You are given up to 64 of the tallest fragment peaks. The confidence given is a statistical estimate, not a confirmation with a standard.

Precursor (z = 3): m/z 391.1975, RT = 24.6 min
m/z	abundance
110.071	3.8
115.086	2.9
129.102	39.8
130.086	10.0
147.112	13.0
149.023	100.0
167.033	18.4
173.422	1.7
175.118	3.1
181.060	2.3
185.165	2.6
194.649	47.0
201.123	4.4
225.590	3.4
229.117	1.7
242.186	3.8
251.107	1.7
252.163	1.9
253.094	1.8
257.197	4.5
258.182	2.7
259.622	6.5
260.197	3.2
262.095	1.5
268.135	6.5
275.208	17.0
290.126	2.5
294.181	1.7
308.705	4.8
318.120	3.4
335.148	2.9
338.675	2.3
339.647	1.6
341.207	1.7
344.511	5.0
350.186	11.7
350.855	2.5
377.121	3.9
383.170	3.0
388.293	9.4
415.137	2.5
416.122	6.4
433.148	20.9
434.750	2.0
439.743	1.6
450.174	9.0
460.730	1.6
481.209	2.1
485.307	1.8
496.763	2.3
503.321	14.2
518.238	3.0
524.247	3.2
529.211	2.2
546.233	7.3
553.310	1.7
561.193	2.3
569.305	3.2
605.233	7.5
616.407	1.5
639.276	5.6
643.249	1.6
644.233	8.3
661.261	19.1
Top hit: (ac)-M(ox)NHDIDIKK
Match probability: 0.99
Competing matches: none found
Modifications: acetylation on the N-terminus and oxidation on M1 | Monoisotopic mass: 1170.5703 Da | Share of listed intensity explained: 35% | Bonds covered: 6 of 8 | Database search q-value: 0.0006 | Precursor neutral mass: 1170.571 Da
Fragment assignments: 147.112 -> y(1)+ +K, 275.208 -> y(2)+ +K, 388.293 -> y(3)+ +I, 194.649 -> y(3)++, 503.321 -> y(4)+ +D, 252.163 -> y(4)++, 616.407 -> y(5)+ +I, 308.705 -> y(5)++, 434.750 -> y(7)++ +HD, 129.102 -> y(1)-H2O+, 130.086 -> y(1)-NH3+, 257.197 -> y(2)-H2O+, 258.182 -> y(2)-NH3+, 485.307 -> y(4)-H2O+, 110.071 -> H immonium

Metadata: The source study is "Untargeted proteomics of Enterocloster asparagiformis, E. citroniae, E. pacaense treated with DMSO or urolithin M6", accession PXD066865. Conditions of this sample: material: cell lysate; treatment: vehicle (DMSO); time: 4 h. The digesting enzyme was trypsin. Acquisition instrument: Orbitrap Fusion.